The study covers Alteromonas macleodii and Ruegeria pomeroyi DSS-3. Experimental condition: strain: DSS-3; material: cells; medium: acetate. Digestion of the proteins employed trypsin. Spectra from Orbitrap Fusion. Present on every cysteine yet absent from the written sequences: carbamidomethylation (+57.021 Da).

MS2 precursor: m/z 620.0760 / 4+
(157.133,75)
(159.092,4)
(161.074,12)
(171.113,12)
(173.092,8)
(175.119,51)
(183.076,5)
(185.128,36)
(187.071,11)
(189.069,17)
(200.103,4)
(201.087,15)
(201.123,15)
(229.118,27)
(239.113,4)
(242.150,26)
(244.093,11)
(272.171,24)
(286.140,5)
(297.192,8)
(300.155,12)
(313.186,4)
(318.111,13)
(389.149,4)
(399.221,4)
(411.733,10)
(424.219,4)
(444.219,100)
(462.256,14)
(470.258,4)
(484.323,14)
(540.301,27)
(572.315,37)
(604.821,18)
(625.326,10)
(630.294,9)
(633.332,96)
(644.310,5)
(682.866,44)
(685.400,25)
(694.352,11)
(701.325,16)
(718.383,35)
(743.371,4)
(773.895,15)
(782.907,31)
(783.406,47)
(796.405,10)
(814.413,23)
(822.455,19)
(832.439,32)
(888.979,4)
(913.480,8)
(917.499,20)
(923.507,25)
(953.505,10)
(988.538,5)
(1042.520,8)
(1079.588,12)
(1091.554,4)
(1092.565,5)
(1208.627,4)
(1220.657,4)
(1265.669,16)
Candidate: ALGMEAAGIVEAVGEGVTHLKPGDR (confidence 99%)
Modifications: none
Precursor mass error: +0.2 ppm
Matched intensity: 90%
Backbone bonds with an ion: 18 of 24
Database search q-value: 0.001
Protein: Quinone oxidoreductase, putative (SPO0232, Q5LX26)
Location: 62-86
Species: Ruegeria pomeroyi
Specificity: one end was not made by the enzyme
Peak annotations:
- 157.133: a2
- 161.074: internal-GM-CO
- 171.113: internal-LG
- 173.092: internal-EA-CO
- 175.119: y1
- 183.076: internal-EA-H2O
- 185.128: b2
- 187.071: internal-GE
- 189.069: internal-GM
- 200.103: internal-AAG
- 201.087: internal-EA
- 201.123: internal-VT
- 229.118: internal-VE
- 239.113: internal-TH
- 242.150: b3
- 244.093: internal-GEG
- 286.140: internal-VGE
- 300.155: internal-VEA
- 313.186: internal-AAGI
- 318.111: internal-GME
- 389.149: internal-GMEA
- 399.221: internal-GIVE
- 411.733: y7²⁺
- 444.219: y4
- 462.256: y8²⁺
- 540.301: y10²⁺
- 572.315: y5
- 604.821: y11²⁺
- 633.332: y12²⁺
- 644.310: b7
- 682.866: y13²⁺
- 685.400: y6
- 701.325: b8
- 718.383: y14²⁺
- 773.895: y15-H2O²⁺
- 782.907: y15²⁺
- 783.406: y15²⁺ M+1
- 796.405: b9-H2O
- 814.413: b9
- 822.455: y7
- 832.439: y16²⁺
- 888.979: y17²⁺
- 913.480: b10
- 917.499: y18²⁺
- 923.507: y8
- 988.538: y20²⁺
- 1042.520: b11
- 1079.588: y10
- 1208.627: y11
- 1265.669: y12